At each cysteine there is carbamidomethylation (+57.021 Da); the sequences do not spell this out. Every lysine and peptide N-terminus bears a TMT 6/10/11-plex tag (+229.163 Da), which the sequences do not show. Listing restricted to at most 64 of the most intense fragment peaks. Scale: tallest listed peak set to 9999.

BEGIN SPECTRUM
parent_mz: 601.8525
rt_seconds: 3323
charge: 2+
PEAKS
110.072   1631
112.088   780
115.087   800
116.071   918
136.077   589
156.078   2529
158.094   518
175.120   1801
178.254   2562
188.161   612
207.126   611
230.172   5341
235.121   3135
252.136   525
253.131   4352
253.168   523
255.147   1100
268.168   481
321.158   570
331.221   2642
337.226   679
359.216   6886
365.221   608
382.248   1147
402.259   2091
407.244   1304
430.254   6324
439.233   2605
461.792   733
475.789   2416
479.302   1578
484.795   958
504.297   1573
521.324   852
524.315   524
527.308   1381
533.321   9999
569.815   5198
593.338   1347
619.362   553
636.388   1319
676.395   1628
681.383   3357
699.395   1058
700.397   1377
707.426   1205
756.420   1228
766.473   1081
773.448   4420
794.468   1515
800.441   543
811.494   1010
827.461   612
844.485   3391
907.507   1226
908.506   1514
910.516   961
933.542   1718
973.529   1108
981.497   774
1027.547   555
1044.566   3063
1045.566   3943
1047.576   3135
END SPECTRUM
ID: EAPPGLRPH (prob. 99%)
Modified residues: only the fixed ones; Molecular formula: C51[13C]4H88N15[15N]O14; Theoretical neutral mass: 1201.6770 Da; Share of listed intensity explained: 51%; Protein match: Cobalamin (Vitamin B12) biosynthesis CbiG protein (Dhaf_1299, B8G237); Residues: 51-59; Organism: Desulfitobacterium hafniense; Termini: one end was not made by the enzyme
Ion assignments: 110.072 is imm H, 112.088 is imm R-NH3, 156.078 is y1, 230.172 is intact tag, 235.121 is y2-H2O, 252.136 is internal PPG, 253.131 is y2, 268.168 is internal PGL, 331.221 is a1, 359.216 is b1, 365.221 is internal PPGL, 402.259 is a2, 430.254 is b2, 475.789 is b7++, 521.324 is internal PPGLR, 524.315 is b8++, 527.308 is b3, 593.338 is parent-NH3++, 676.395 is y6, 681.383 is b5, 756.420 is y7-NH3, 766.473 is a6, 773.448 is y7, 794.468 is b6, 827.461 is y8-NH3, 844.485 is y8, 933.542 is b7-NH3

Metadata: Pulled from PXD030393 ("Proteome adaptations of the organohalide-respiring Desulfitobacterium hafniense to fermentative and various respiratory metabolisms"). The sample was prepared from Desulfitobacterium hafniense DCB-2. Recorded for this sample: strain: DCB-2; material: cells; extract: OFF-Gel peptide fraction; fraction: 10. The proteins had been digested by trypsin. Peptides were fragmented with HCD and the spectra were recorded on Orbitrap Fusion Lumos.